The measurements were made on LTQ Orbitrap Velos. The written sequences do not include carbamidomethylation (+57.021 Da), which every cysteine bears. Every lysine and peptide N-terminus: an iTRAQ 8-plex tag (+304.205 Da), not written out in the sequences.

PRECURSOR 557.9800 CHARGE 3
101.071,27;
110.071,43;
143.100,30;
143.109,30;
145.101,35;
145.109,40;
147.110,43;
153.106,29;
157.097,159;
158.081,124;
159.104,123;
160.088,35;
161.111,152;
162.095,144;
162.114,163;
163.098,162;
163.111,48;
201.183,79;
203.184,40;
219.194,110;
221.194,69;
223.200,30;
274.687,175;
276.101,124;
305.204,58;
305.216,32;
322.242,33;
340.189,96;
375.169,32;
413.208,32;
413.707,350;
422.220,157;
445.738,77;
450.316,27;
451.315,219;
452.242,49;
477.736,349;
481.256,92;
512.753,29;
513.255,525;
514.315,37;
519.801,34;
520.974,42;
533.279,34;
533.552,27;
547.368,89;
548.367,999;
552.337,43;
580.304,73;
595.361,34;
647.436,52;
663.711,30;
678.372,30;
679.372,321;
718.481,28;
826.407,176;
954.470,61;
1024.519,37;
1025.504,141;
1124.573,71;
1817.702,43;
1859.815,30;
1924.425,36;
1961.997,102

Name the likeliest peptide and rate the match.
ENVCFAVPK, high

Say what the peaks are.
274.687 is y2++ | 305.216 is cleaved tag | 451.315 is y1 | 548.367 is y2 | 647.436 is y3 | 718.481 is y4 | 954.470 is b5 | 1025.504 is b6 | 1124.573 is b7

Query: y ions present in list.
y1, y2, y3 and y4.

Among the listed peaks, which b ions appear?
b5, b6 and b7.

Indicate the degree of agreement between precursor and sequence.
The m/z should be 557.9831 in theory, so the error is -5.6 ppm.

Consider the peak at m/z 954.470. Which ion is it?
m/z: 954.470 | Ion: b5 | Description: the first 5 residues (ENVCF), charge 1+